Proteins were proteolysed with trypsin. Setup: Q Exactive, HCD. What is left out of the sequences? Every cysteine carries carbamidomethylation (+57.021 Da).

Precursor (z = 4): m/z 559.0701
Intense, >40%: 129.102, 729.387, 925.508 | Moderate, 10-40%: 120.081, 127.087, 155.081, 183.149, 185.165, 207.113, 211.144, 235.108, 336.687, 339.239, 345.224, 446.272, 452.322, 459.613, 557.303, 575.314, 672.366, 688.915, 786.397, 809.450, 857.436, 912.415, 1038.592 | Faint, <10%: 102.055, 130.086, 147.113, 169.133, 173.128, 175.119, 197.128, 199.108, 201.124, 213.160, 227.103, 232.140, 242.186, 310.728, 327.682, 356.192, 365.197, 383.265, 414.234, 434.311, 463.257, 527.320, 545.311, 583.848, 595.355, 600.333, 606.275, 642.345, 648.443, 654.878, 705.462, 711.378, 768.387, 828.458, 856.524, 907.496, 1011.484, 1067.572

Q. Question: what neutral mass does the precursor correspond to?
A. (m/z − 1.00728) × 4 = 2232.251 Da.

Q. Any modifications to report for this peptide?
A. Yes, the peptide bears deamidation on Q2.

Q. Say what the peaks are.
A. y1+ +R 175.119; y2+ +G 232.140; y3+ +L 345.224; y4+ +T 446.272; y5+ +E 575.314; y6+ +P 672.366; y6++ 336.687; y8+ +VG 828.458; y9+ +P 925.508; y9++ 463.257; y10+ +I 1038.592; y11++ +K 583.848; y13++ +PI 688.915; y13+++ 459.613; b4+ 414.234; b5+ +L 527.320; b6+ +D 642.345; b8+ +SG 786.397; b9+ +A 857.436; b11+ +PI 1067.572; b13++ +KI 654.878; y5-H2O+ 557.303; y6-H2O++ 327.682; y9-H2O+ 907.496; b4-NH3++ 199.108; b8-H2O+ 768.387; internal-GP-CO 127.087; internal-GP 155.081; internal-PV-CO 169.133; internal-PI-CO 183.149; internal-VL-CO 185.165; internal-PV 197.128; internal-PI 211.144; internal-VL 213.160; internal-PE 227.103; internal-IK 242.186; internal-PIK 339.239; internal-PIKI 452.322; internal-PIKIPV 648.443; Imm-E 102.055

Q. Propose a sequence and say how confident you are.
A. GQ[Deamidated]KVLDSGAPIKIPVGPETLGR (confidence 95%)

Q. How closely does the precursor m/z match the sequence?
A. m/z (calc) = 559.0692; error = +1.6 ppm.